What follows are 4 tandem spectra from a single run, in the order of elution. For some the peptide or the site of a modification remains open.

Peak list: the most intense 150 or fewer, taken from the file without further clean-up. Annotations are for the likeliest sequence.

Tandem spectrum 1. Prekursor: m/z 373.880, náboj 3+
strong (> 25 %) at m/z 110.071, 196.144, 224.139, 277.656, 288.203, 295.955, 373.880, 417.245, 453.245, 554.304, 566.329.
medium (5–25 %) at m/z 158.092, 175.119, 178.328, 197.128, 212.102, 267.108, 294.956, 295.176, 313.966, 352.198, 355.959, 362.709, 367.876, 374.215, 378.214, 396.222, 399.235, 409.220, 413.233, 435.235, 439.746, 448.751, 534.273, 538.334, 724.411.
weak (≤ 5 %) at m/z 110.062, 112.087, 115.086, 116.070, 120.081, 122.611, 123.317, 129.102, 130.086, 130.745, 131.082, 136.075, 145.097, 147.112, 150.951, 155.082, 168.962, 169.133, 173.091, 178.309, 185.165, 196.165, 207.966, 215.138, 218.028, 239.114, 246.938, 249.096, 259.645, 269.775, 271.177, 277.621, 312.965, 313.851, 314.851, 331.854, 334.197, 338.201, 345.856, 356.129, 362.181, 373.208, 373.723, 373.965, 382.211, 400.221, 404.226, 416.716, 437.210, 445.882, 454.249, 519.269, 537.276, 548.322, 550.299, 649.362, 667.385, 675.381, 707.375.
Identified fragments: no assignments
Assignment: not identified

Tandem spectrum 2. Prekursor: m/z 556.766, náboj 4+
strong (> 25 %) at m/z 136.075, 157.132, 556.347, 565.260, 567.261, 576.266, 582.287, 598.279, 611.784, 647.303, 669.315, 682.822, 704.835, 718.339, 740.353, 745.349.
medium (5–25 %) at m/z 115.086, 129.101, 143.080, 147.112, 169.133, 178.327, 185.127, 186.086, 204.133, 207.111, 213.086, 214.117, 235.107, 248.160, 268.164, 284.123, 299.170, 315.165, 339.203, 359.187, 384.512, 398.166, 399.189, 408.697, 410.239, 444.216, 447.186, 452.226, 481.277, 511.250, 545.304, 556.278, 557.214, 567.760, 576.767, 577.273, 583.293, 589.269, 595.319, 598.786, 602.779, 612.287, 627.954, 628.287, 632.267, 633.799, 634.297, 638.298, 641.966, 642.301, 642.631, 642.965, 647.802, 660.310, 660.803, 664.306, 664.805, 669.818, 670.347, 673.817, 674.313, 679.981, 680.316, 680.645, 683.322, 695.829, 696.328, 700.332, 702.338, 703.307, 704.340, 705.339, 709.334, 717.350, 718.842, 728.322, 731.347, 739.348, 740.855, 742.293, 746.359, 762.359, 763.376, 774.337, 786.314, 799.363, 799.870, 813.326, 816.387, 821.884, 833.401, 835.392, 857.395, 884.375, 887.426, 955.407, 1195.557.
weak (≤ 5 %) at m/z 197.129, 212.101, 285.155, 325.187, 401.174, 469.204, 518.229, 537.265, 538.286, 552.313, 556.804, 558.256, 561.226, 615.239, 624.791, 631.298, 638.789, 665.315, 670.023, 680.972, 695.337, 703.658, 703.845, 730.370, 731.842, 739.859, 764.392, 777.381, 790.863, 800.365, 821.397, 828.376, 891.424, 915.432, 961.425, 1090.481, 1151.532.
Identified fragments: immonium Y 136.075 | y15^2 669.315 | b6 582.287 | y16^2 704.835 | y17^2 740.353 | b7 745.349 | y13^2 598.279 | a2 157.132 | b6-NH3 565.260 | y14^2 633.799 | b8 816.387 | b2 185.127 | b7-NH3 728.322 | y15-H2O^2 660.310 | y16^2 iso1 705.339 | internal-PDA 284.123 | y16-H2O^2 695.829 | y15^2 iso1 669.818 | b5 511.250 | y18^2 821.884 | b3 299.170 | y19^2 857.395 | internal-AA 143.080 | internal-AA-CO 115.086 | y13-H2O^2 589.269 | internal-PV-CO 169.133 | internal-PD 213.086 | y17-H2O^2 731.347 | internal-PVAAA 410.239 | y17^2 iso1 740.855 | internal-ANPD 398.166 | internal-AAPV 339.203 | internal-APV 268.164 | y2 248.160 | internal-AY-CO 207.111 | a7 717.350 | y13^2 iso1 598.786 | y8 786.314 | b9 887.426 | y14^2 iso1 634.297 | internal-PDAY 447.186 | internal-AN 186.086 | internal-AAA 214.117 | y1-H2O 129.101 | b7 iso1 746.359 | y15-NH3^2 660.803 | b6 iso1 583.293 | internal-AY 235.107 | y1 147.112 | b8-NH3 799.363 | y13 1195.557 | y16-H2O^2 iso1 696.328 | internal-NP 212.101 | internal-AAAA 285.155 | internal-PV 197.129 | y17-H2O^2 iso1 731.842 | y14-H2O^2 624.791 | b8-NH3 iso1 800.365
Assignment: LANPDAYAAAAPVAAAGGAAEETK, carrying an aluminium ion in place of three protons (+23.958 Da) at an undetermined site
Estimated confidence: 90%

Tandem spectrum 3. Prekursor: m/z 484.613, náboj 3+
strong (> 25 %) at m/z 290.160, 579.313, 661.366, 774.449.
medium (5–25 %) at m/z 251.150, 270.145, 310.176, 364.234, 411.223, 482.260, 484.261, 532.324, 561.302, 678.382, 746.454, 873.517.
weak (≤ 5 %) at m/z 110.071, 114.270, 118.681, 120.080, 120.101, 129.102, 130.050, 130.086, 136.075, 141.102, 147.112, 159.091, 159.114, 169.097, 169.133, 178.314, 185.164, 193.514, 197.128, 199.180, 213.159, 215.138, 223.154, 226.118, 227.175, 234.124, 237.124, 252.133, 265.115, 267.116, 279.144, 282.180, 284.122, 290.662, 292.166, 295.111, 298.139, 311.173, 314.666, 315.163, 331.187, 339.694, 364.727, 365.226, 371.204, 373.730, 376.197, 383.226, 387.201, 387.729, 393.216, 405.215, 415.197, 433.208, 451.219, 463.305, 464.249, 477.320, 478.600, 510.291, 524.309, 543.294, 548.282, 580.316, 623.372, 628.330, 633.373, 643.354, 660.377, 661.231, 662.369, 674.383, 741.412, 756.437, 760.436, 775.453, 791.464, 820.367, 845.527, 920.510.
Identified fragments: y5 579.313 | b7 774.449 | b6 661.366 | y5^2 290.160 | b3 364.234 | y6 678.382 | y3 411.223 | b2 251.150 | b5 532.324 | y5-H2O 561.302 | y2 310.176 | a7 746.454 | internal-PAT 270.145 | b8 873.517 | y4 482.260 | y7 791.464 | internal-PATY 433.208 | b7^2 387.729 | b6^2 331.187 | y5 iso1 580.316 | y1 147.112 | internal-PA 169.097 | internal-PAE 298.139 | y1-H2O 129.102 | a6 633.373 | b7 iso1 775.453 | internal-IV-CO 185.164 | y6^2 339.694 | b6 iso1 662.369 | internal-PAT-H2O 252.133 | b7-H2O 756.437 | internal-PA-CO 141.102 | b6-H2O 643.354 | internal-TY-CO 237.124 | immonium H 110.071 | y3-H2O 393.216 | y6-H2O 660.377 | internal-IV 213.159 | immonium Y 136.075 | internal-PAEIV 510.291 | internal-VP 197.128 | y5^2 iso1 290.662 | y1-NH3 130.086 | y4-H2O 464.249 | a8 845.527 | a2 223.154 | internal-VP-CO 169.133 | internal-TY 265.115 | internal-LPA 282.180 | y8 920.510 | y2-H2O 292.166
Assignment: LHLPAEIVPATYK
Estimated confidence: 99%
Formula: C69H110N16O18
Calculated mass: 1450.8184 Da
Matched intensity: 86%

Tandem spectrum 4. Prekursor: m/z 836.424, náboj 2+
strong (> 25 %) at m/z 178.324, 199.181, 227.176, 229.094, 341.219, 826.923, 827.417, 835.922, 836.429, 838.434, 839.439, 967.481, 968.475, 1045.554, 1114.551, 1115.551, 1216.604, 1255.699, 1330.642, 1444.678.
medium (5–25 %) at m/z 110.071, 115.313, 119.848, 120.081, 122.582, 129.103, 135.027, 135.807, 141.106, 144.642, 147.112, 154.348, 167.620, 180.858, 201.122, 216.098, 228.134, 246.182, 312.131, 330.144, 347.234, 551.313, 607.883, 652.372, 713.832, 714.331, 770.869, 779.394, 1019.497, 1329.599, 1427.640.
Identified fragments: y10 iso1 1115.551 | p^2 iso1 836.429 | p^2 835.922 | y13 1444.678 | a2 199.181 | y9 967.481 | y10 1114.551 | y8 838.434 | y8 iso1 839.439 | y12 1330.642 | p-NH3^2 827.417 | p-H2O^2 826.923 | b2 227.176 | b3 341.219 | y6 652.372 | y13-NH3 1427.640 | y13-NH3^2 714.331 | y13-H2O^2 713.832 | y3 347.234 | y1 147.112 | y14^2 779.394 | internal-LN 228.134 | y14-NH3^2 770.869 | y5 551.313 | y2 246.182 | y1-H2O 129.103 | immonium F 120.081
Assignment: ILNN[Deamidated]TFEGETGFTVK via the M+1 peak
Estimated confidence: 80%
Other candidates: ILNNTFEGETGFTVK via the M+2 peak, 5%
Either deamidation, or the instrument picked a heavier isotope.

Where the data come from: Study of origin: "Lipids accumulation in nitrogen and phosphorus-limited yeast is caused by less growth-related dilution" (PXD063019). Organisms in this study: Yarrowia lipolytica and Rhodotorula toruloides. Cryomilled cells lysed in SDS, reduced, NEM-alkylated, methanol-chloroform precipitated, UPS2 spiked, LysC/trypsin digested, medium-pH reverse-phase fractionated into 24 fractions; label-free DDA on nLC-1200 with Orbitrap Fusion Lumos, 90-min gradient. Experimental condition: strain: IFO0880; material: cells; method: label-free data-dependent acquisition, Orbitrap Fusion Lumos. Cleaved with trypsin. MS2 fragmentation method: HCD.